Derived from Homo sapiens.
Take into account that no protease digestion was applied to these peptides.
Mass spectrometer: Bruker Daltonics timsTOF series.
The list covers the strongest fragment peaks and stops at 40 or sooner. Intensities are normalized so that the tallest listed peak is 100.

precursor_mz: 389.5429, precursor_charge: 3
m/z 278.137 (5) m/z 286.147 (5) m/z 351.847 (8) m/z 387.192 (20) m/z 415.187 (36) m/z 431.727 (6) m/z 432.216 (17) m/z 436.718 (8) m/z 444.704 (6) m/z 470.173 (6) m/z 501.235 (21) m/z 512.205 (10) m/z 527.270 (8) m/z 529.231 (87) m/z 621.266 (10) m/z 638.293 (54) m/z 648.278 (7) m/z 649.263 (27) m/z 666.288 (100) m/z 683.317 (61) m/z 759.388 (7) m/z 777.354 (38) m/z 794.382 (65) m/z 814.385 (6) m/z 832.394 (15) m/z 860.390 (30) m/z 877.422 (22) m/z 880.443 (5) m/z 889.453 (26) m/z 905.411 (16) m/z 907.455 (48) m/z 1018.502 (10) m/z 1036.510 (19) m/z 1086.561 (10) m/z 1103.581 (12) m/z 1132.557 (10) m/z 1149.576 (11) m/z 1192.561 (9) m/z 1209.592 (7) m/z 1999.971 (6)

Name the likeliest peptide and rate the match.
REENHKLQL
Match probability: 99%

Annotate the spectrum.
666.288 = b(5) | 529.231 = b(4) | 794.382 = b(6) | 638.293 = a(5) | 907.455 = b(7) | 777.354 = b(6)-NH3 | 415.187 = b(3) | 649.263 = b(5)-NH3 | 889.453 = b(7)-H2O | 501.235 = a(4) | 387.192 = a(3) | 1018.502 = b(8)-NH3 | 512.205 = b(4)-NH3 | 648.278 = b(5)-H2O | 286.147 = b(2)

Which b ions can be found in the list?
b2, b3, b4, b5, b6 and b7.

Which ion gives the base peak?
That's b(5) at m/z 666.288, in other words the first 5 residues (REENH), charge 1+.

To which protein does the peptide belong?
Periplakin (PPL, O60437), residues 1562 to 1570.